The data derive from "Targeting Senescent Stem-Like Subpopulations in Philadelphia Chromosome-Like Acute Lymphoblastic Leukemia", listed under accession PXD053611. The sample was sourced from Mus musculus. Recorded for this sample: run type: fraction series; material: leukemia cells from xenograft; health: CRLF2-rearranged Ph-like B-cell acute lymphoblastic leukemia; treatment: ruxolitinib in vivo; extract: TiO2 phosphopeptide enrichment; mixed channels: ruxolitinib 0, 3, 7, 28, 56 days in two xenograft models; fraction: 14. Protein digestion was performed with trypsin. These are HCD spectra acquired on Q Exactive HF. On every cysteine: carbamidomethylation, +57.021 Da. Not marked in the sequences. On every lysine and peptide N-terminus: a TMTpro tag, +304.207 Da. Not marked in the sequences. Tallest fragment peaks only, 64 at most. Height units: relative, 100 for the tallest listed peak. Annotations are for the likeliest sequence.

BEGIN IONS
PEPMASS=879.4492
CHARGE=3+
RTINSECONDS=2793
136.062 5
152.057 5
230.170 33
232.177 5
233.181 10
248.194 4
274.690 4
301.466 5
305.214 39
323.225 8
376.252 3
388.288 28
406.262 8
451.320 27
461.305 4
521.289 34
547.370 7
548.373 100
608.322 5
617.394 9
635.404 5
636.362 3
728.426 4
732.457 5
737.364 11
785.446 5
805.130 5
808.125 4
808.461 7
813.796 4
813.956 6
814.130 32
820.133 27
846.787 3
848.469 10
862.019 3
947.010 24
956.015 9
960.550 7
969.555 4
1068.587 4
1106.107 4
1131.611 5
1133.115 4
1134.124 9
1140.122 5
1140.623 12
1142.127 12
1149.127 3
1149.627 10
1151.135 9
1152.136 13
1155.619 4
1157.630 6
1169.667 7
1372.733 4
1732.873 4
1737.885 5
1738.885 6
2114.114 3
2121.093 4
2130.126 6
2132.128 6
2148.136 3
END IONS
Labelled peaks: 451.320 (y1); 548.373 (y2); 274.690 (y2²⁺); 406.262 (b1); 521.289 (b2); 608.322 (b3); 737.364 (b4); 1169.667 (b5); 785.446 (b8²⁺); 813.956 (b9²⁺); 617.394 (y3-H3PO4); 848.469 (b10-H3PO4²⁺); 846.787 (precursor-H3PO4³⁺); 305.214 (whole tag)
Candidate: TDSEKPFRGS[Phospho]QS[Phospho]PK
Estimated confidence: 0.99
Close rivals: -
PTMs: phosphorylation on S10 and phosphorylation on S12
Molecular formula: C90[13C]21H183N23[15N]6O39P2
Calculated mass: 2635.3230 Da
Intensity explained: 40%
Protein: Thyroid hormone receptor-associated protein 3 (Thrap3, Q569Z6)
Location: 394-407
Species: Mus musculus
Residues whose order the peaks leave open: P6-R8, S10-S12